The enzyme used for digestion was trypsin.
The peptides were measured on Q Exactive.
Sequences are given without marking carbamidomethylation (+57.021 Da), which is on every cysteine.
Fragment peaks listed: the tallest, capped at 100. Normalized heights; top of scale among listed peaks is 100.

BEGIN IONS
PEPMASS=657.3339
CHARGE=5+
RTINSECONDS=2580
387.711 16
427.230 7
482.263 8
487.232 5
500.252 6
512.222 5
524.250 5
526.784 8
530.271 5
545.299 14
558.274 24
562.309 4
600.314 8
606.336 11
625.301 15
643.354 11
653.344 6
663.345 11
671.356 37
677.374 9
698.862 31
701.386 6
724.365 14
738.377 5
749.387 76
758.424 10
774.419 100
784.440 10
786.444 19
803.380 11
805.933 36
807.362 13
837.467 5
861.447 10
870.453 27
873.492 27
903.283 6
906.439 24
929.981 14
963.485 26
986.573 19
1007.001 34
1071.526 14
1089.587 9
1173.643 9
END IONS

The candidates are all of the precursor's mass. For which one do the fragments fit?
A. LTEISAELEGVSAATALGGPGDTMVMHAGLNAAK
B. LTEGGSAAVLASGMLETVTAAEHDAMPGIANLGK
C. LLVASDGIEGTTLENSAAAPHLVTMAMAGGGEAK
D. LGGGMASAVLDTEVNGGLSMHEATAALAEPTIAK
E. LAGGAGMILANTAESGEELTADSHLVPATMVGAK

Answer E: LAGGAGMILANTAESGEELTADSHLVPATMVGAK. Matched ions (b and y): 0 for A, 0 for B, 0 for C, 2 for D and 20 for E.

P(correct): 99%
Fragment annotation: y8++ (387.71), b6 (427.23), int. PATMV (500.25), b7 (558.27), y11++ (562.31), y6 (606.34), b8-H2O (653.34), y13++ (663.35), b8 (671.36), y7 (677.37), y14++ (698.86), y22+++ (738.38), y15++ (749.39), y8 (774.42), b9 (784.44), y16++ (805.93), b10-H2O (837.47), y17-H2O++ (861.45), y17++ (870.45), y9 (873.49), y19++ (963.49), y10 (986.57), y20++ (1007.00), y21++ (1071.53)